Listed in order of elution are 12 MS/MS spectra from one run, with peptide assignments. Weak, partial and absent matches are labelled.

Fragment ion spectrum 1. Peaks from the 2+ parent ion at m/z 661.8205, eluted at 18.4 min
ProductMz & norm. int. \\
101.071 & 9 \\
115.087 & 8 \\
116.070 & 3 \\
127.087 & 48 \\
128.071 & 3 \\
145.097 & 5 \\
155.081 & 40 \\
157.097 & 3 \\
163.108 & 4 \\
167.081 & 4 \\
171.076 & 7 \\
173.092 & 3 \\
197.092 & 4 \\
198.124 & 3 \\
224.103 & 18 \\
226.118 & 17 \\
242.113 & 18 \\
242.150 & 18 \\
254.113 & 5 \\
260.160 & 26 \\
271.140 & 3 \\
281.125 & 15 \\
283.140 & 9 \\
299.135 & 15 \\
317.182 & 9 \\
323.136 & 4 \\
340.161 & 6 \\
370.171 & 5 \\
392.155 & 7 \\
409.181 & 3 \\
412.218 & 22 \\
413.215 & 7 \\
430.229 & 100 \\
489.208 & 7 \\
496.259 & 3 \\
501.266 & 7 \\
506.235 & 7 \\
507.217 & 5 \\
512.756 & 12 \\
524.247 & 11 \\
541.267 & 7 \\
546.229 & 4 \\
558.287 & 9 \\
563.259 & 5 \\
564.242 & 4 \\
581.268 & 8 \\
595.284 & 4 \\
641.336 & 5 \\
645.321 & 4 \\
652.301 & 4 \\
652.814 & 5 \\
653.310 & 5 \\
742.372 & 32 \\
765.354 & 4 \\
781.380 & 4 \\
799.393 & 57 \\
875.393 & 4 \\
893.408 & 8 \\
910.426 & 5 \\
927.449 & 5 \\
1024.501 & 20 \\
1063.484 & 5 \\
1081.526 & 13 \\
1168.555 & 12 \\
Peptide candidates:
1. GPSGPQGPSGAP(ox)GP(ox)K, 0.75
Marked peaks: 101.071 (imm(Q)); 127.087 (a(2)); 155.081 (b(2)); 171.076 (P(ox)G internal); 198.124 (PQ-CO internal); 224.103 (b(3)-H2O); 226.118 (PQ internal); 242.113 (b(3)); 242.150 (y(2)-H2O); 260.160 (y(2)); 271.140 (a(4)); 281.125 (b(4)-H2O); 283.140 (GPQ internal); 299.135 (b(4)); 317.182 (y(3)); 340.161 (GPQG internal); 370.171 (SGPQ internal); 412.218 (y(4)-H2O); 430.229 (y(4)); 501.266 (y(5)); 506.235 (b(6)-H2O); 507.217 (b(6)-NH3); 512.756 (y(11)++); 524.247 (b(6)); 541.267 (y(12)++); 558.287 (y(6)); 563.259 (b(7)-H2O); 564.242 (b(7)-NH3); 581.268 (b(7)); 645.321 (y(7)); 652.814 (p-H2O++); 653.310 (p-NH3++); 742.372 (y(8)); 765.354 (b(9)); 781.380 (y(9)-H2O); 799.393 (y(9)); 875.393 (b(11)-H2O); 893.408 (b(11)); 910.426 (y(10)-NH3); 927.449 (y(10)); 1024.501 (y(11)); 1063.484 (b(13)); 1081.526 (y(12)); 1168.555 (y(13))

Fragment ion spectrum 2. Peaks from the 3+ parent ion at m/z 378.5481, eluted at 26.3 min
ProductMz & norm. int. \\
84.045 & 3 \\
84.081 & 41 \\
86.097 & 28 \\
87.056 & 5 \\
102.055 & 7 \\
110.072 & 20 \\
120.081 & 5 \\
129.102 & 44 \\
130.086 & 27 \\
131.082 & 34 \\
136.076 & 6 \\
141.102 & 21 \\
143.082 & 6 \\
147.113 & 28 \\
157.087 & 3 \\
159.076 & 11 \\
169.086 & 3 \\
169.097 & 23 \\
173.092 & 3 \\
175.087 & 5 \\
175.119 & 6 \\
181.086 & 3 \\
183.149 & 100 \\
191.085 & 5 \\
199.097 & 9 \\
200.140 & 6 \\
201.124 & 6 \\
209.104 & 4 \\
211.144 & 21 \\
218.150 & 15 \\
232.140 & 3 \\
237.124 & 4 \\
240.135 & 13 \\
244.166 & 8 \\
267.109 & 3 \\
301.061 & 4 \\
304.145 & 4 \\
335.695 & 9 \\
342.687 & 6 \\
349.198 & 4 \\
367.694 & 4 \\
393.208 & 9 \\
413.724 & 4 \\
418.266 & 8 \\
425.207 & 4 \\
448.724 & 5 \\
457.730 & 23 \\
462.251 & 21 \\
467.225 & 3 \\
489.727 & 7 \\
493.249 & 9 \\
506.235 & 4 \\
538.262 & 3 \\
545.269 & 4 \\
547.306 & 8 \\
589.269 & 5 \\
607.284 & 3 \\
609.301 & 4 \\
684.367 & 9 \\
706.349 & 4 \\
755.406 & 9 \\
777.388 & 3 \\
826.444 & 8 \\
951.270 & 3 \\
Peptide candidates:
1. PLPAAHETVAK, 0.99
Mass error: -1.4 ppm; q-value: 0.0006
Marked peaks: 84.045 (imm(E-H2O)); 84.081 (imm(K-NH3)); 86.097 (imm(L/I)); 102.055 (imm(E)); 110.072 (imm(H)); 129.102 (y(1)-H2O); 130.086 (y(1)-NH3); 141.102 (PA-CO internal); 143.082 (AA internal); 147.113 (y(1)); 169.097 (PA internal); 183.149 (a(2)); 200.140 (y(2)-H2O); 201.124 (y(2)-NH3); 209.104 (AH internal); 211.144 (b(2)); 218.150 (y(2)); 240.135 (PAA internal); 267.109 (HE internal); 342.687 (y(6)++); 413.724 (y(8)++); 418.266 (y(4)); 462.251 (y(9)++); 467.225 (HETV internal); 506.235 (PAAHE internal); 547.306 (y(5)); 607.284 (PAAHET internal); 684.367 (y(6)); 755.406 (y(7)); 826.444 (y(8))

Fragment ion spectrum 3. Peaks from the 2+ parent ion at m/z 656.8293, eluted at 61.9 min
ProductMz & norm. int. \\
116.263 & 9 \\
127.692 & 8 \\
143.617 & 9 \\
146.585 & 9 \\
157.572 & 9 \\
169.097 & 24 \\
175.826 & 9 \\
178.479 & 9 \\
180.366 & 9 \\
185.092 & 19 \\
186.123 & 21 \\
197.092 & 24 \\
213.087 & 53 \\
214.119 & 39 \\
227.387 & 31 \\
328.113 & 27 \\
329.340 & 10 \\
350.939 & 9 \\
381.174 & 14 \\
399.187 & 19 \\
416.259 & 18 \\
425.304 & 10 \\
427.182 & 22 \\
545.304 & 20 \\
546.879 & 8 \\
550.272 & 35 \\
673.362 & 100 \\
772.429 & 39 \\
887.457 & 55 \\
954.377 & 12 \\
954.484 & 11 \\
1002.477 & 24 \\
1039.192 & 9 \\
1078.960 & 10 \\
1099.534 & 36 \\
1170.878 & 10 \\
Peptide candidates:
1. VNPDDVGGE(me)ALGR, 0.70
Marked peaks: 185.092 (PD-CO internal); 186.123 (a(2)); 197.092 (b(2)-NH3); 213.087 (PD internal); 214.119 (b(2)); 328.113 (PDD internal); 416.259 (y(4)); 427.182 (PDDV internal); 550.272 (y(11)++); 673.362 (y(7)); 772.429 (y(8)); 887.457 (y(9)); 1002.477 (y(10)); 1099.534 (y(11))

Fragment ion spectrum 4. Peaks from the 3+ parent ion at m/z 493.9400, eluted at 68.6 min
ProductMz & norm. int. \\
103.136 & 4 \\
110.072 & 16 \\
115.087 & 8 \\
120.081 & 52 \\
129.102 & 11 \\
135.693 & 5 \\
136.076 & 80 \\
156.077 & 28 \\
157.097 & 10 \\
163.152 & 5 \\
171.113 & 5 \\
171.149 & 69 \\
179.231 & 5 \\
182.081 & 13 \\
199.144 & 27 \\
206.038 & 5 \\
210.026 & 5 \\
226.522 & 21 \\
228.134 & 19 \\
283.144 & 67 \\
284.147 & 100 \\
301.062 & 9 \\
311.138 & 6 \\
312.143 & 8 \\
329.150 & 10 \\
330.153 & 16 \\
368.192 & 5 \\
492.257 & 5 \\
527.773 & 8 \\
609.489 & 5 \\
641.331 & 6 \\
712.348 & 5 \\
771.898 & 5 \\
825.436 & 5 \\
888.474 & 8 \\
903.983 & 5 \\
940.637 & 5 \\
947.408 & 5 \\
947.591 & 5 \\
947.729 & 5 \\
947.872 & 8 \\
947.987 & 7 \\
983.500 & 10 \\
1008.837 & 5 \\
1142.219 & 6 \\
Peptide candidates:
1. VVAGVASALAH(cam)KYH, 0.20
2. VVAGVASALAHK(cam)YH, 0.15
Marked peaks for the leading candidate: 110.072 (imm(H)); 136.076 (imm(Y)); 156.077 (y(1)); 171.149 (a(2)); 199.144 (b(2)); 228.134 (VAG internal); 492.257 (y(8)++); 527.773 (y(9)++); 641.331 (y(12)++); 712.348 (y(5)); 825.436 (y(6)); 983.500 (y(8))

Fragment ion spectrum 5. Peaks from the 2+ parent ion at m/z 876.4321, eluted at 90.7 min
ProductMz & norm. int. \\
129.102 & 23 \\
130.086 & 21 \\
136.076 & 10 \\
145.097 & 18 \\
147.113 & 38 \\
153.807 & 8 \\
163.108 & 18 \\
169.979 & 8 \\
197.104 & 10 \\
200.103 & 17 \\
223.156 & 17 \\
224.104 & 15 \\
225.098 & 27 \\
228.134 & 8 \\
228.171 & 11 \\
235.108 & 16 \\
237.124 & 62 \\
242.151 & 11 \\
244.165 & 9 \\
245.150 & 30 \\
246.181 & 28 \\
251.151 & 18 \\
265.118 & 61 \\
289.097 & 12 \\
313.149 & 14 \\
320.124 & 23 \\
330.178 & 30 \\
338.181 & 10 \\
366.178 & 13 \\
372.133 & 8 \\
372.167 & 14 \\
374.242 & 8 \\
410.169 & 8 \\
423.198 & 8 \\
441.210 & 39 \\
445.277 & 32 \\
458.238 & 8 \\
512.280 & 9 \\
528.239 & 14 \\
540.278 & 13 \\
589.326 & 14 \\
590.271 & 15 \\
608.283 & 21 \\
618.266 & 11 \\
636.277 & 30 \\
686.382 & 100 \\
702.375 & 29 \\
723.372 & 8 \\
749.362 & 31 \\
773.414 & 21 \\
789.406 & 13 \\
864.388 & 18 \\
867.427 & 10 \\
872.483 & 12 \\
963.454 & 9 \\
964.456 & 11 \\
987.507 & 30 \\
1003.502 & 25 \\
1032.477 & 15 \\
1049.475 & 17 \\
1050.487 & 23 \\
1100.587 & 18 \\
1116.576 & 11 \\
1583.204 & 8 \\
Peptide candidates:
1. TYFSHIDVSP(ox)GSAQVK, 0.90
Mass error: -1.7 ppm; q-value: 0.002
Marked peaks: 129.102 (y(1)-H2O); 130.086 (y(1)-NH3); 136.076 (imm(Y)); 147.113 (y(1)); 197.104 (SH-CO internal); 200.103 (AQ internal); 223.156 (HI-CO internal); 225.098 (SH internal); 228.134 (QV internal); 228.171 (y(2)-H2O); 235.108 (FS internal); 237.124 (a(2)); 246.181 (y(2)); 251.151 (HI internal); 265.118 (b(2)); 338.181 (SHI internal); 366.178 (HID internal); 372.167 (FSH internal); 374.242 (y(3)); 445.277 (y(4)); 589.326 (y(6)); 608.283 (a(5)); 618.266 (b(5)-H2O); 636.277 (b(5)); 702.375 (y(7)); 749.362 (b(6)); 789.406 (y(8)); 864.388 (b(7)); 867.427 (p-H2O++); 963.454 (b(8)); 964.456 (b(8) M+1); 1003.502 (y(10)); 1032.477 (b(9)-H2O); 1050.487 (b(9)); 1116.576 (y(11))

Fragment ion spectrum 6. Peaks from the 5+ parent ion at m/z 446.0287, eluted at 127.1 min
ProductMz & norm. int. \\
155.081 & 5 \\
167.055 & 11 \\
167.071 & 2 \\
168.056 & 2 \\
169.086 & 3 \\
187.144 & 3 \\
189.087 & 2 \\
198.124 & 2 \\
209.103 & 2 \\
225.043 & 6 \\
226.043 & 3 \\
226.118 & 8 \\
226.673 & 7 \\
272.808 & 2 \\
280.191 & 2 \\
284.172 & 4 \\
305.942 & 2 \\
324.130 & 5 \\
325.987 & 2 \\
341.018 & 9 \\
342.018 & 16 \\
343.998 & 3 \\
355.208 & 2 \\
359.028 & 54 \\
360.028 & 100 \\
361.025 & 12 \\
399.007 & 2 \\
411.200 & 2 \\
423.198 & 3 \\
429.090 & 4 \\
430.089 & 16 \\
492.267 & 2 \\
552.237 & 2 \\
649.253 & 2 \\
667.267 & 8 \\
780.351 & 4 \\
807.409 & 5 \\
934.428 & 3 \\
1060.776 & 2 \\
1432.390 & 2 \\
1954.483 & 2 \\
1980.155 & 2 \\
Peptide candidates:
1. ADHVEDLPGALSTLSDLHAHK, 0.90
Mass error: -0.2 ppm; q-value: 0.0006
Marked peaks: 284.172 (y(2)); 324.130 (b(3)); 355.208 (y(3)); 423.198 (b(4)); 492.267 (y(4)); 552.237 (b(5)); 649.253 (b(6)-H2O); 667.267 (b(6)); 780.351 (b(7)); 807.409 (y(7)); 934.428 (b(9))

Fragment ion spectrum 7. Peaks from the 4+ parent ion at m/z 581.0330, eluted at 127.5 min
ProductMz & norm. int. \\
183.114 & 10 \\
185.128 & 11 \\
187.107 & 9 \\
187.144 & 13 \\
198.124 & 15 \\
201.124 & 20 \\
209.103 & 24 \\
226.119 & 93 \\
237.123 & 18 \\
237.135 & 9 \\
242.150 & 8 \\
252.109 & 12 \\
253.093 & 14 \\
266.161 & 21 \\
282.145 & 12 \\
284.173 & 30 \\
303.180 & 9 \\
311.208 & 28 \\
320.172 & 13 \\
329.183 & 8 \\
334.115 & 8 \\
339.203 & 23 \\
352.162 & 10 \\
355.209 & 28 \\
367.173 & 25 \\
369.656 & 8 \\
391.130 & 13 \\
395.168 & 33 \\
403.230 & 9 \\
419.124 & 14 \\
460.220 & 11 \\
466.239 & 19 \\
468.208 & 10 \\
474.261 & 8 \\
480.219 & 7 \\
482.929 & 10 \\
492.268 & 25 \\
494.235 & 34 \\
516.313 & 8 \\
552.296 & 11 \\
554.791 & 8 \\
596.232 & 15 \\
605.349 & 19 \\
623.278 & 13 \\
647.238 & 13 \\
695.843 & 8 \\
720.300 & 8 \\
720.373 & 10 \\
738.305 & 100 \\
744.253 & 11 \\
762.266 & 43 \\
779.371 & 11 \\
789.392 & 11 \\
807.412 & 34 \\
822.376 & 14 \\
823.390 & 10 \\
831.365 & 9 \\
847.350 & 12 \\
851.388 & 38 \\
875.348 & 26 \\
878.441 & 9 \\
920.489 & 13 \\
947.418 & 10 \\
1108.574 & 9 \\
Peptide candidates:
1. AADHVEDLPGALSTLSDLHAHK with an aluminium ion in place of three protons (+23.958 Da); the site is not settled, 0.90
Marked peaks: 226.119 (PGA internal); 242.150 (GAL internal); 266.161 (y(2)-H2O); 284.173 (y(2)); 303.180 (y(5)++); 329.183 (GALS internal); 339.203 (LPGA internal); 352.162 (DHV internal); 355.209 (y(3)); 367.173 (a(4)); 395.168 (b(4)); 466.239 (a(5)); 474.261 (y(4)-H2O); 482.929 (y(14)+++); 492.268 (y(4)); 494.235 (b(5)); 554.791 (y(10)++); 605.349 (y(5)); 647.238 (b(6)); 720.373 (y(6)); 744.253 (b(7)-H2O); 762.266 (b(7)); 807.412 (y(7)); 847.350 (a(8)); 875.348 (b(8)); 920.489 (y(8)); 1108.574 (y(10))

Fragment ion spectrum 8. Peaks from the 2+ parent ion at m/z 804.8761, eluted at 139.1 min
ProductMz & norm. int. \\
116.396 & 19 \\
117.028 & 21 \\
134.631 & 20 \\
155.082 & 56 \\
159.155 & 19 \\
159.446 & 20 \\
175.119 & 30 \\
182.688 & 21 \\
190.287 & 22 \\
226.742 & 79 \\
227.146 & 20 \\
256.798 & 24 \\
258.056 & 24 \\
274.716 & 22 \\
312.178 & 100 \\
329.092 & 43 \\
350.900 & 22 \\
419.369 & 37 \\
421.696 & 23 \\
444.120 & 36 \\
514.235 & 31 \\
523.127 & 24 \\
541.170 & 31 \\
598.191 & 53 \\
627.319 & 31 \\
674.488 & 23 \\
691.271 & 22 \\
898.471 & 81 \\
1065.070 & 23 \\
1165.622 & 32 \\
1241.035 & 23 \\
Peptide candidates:
1. C(cam)N(-nh3)ADPGLSALLSDHR, 0.75
Marked peaks: 155.082 (PG internal); 175.119 (y(1)); 258.056 (b(2)); 312.178 (y(2)); 329.092 (b(3)); 444.120 (b(4)); 514.235 (y(4)); 541.170 (b(5)); 598.191 (b(6)); 627.319 (y(5)); 898.471 (y(8)); 1165.622 (y(11))

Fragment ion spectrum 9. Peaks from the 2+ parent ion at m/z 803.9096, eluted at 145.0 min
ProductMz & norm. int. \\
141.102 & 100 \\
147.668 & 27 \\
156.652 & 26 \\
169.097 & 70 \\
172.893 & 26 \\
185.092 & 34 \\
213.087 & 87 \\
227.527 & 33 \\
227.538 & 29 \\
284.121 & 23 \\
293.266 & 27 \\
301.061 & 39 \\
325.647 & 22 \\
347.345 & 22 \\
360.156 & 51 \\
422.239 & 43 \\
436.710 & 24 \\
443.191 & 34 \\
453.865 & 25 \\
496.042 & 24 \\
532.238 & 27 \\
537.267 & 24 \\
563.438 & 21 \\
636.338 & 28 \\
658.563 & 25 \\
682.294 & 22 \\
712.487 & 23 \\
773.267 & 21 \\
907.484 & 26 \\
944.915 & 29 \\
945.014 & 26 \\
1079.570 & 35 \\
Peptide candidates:
1. PAPDFTATAVVDGAFK, 0.90
Mass error: +0.5 ppm; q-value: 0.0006
Marked peaks: 141.102 (a(2)); 169.097 (b(2)); 284.121 (APD internal); 360.156 (PDF internal); 422.239 (y(4)); 532.238 (PDFTA internal); 537.267 (y(5)); 636.338 (y(6)); 907.484 (y(9)); 1079.570 (y(11))

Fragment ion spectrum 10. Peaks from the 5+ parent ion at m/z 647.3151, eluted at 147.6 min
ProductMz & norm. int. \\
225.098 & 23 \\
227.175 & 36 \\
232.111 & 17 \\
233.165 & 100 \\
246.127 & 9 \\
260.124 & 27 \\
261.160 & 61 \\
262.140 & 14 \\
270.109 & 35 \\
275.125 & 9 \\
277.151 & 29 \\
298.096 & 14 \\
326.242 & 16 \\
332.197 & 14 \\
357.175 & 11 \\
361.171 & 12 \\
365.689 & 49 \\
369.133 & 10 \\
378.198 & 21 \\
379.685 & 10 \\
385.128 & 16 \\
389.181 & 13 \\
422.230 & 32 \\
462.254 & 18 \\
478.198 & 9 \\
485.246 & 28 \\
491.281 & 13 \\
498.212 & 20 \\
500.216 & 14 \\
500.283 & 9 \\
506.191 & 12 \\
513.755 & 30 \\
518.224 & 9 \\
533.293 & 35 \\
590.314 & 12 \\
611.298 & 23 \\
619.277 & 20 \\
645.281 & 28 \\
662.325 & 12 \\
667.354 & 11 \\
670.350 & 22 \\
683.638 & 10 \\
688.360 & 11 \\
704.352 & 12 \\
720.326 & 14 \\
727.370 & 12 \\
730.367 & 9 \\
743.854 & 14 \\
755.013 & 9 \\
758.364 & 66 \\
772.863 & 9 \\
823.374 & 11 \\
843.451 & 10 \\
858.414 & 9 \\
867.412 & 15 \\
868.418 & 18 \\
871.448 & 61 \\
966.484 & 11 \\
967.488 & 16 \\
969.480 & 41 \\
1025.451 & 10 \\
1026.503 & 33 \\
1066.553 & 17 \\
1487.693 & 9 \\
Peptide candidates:
1. FLSHC(cam)LLVTLAC(cam)HHPGDFTPAM(cam)HASLDK, 0.20
2. FLSHC(cam)LLVTLAC(cam)HHPGDFTPAMH(cam)ASLDK, 0.15
Marked peaks for the leading candidate: 225.098 (SH internal); 227.175 (LL internal); 233.165 (a(2)); 261.160 (b(2)); 262.140 (y(2)); 270.109 (PGD internal); 275.125 (HH internal); 298.096 (HC(cam) internal); 326.242 (LLV internal); 369.133 (AC(cam)H internal); 379.685 (b(6)++); 385.128 (SHC(cam) internal); 462.254 (y(4)); 485.246 (b(4)); 498.212 (LSHC(cam) internal); 506.191 (AC(cam)HH internal); 513.755 (y(9)++); 518.224 (PGDFT internal); 533.293 (y(5)); 645.281 (b(5)); 670.350 (y(6)); 683.638 (y(18)+++); 730.367 (a(6)); 755.013 (y(20)+++); 758.364 (b(6)); 843.451 (a(7)); 858.414 (y(7)); 871.448 (b(7)); 1026.503 (y(9))

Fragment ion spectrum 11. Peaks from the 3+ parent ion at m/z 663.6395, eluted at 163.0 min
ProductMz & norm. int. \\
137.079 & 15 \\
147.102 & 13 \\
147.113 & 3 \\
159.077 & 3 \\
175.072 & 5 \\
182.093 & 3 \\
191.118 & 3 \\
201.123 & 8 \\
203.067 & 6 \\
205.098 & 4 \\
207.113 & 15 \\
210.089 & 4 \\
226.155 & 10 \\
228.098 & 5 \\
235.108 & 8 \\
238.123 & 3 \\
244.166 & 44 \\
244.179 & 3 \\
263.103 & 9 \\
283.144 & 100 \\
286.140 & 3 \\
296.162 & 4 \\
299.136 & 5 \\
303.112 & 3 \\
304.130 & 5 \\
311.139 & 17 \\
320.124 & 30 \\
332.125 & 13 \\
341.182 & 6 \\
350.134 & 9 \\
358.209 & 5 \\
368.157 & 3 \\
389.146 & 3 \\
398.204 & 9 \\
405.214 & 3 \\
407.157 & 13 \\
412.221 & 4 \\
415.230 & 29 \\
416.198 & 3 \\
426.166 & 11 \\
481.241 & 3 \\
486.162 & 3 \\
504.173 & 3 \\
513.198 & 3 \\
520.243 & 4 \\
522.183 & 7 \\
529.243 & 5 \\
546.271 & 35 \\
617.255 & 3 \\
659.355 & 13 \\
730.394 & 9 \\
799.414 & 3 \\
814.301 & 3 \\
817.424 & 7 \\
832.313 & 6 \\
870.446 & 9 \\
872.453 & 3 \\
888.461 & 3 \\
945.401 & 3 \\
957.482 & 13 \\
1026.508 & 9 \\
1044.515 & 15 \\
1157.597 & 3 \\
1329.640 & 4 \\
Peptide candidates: no confident match

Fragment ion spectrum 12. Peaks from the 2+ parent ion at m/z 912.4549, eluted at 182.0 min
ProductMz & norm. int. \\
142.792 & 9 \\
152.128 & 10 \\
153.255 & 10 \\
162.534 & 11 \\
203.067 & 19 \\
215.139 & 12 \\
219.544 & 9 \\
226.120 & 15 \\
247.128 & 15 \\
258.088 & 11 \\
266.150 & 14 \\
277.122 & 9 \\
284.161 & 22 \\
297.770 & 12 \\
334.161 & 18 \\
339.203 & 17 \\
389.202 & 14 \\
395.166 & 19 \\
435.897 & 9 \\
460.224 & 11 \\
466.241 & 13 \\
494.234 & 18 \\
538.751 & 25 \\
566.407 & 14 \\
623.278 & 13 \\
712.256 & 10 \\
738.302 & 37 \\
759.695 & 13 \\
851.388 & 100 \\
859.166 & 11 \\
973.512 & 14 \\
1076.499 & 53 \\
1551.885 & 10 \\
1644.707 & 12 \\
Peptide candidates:
1. AADHVEDLPGALSTLSDL, 0.90
Mass error: +0.2 ppm; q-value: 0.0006
Marked peaks: 203.067 (SD internal); 215.139 (TL internal); 226.120 (PGA internal); 247.128 (y(2)); 334.161 (y(3)); 339.203 (LPGA internal); 389.202 (STLS internal); 395.166 (b(4)); 466.241 (a(5)); 494.234 (b(5)); 538.751 (b(11)++); 623.278 (b(6)); 738.302 (b(7)); 851.388 (b(8)); 973.512 (y(10)); 1076.499 (b(11))

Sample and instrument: Organism: Rattus norvegicus. Peptides were generated by digestion with trypsin. Instrument | Q Exactive HF-X.